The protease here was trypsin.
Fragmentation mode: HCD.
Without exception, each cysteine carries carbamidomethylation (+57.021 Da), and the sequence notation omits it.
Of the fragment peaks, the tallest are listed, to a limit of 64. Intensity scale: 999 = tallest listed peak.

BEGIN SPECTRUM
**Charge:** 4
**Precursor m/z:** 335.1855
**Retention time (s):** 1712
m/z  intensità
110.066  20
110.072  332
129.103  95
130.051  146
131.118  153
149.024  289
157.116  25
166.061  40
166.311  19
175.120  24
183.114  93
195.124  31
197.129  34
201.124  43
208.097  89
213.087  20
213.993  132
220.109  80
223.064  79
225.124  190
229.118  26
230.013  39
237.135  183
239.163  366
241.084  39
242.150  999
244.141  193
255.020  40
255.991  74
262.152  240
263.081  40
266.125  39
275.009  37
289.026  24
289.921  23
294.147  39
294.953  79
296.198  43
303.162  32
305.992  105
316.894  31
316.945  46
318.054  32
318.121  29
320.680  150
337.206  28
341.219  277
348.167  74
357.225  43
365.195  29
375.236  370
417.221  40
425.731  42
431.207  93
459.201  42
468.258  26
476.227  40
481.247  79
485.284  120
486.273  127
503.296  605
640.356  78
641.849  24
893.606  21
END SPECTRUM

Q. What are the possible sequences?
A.
#1 LQVEEVHQLSR (confident)

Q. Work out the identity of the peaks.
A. 175.120 y1, 262.152 y2, 375.236 y3, 503.296 y4, 640.356 y5, 320.680 y5(2+), 242.150 b2, 341.219 b3, 244.141 y2-H2O, 357.225 y3-H2O, 485.284 y4-H2O, 486.273 y4-NH3, 425.731 y7-H2O(2+), 225.124 b2-NH3, 183.114 internal LS-H2O, 201.124 internal LS, 229.118 internal VE, 237.135 internal VH, 266.125 internal HQ, 365.195 internal VHQ, 110.072 imm. H

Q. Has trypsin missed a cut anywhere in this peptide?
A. Count: 0.

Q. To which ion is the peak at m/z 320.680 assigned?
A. The ion y5(2+) gives the peak at m/z 320.680; it corresponds to the last 5 residues (HQLSR), charge 2+.

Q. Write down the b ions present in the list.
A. b2 and b3.

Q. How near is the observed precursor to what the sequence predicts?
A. The calculated m/z is 335.1848, so the error is +2.2 ppm.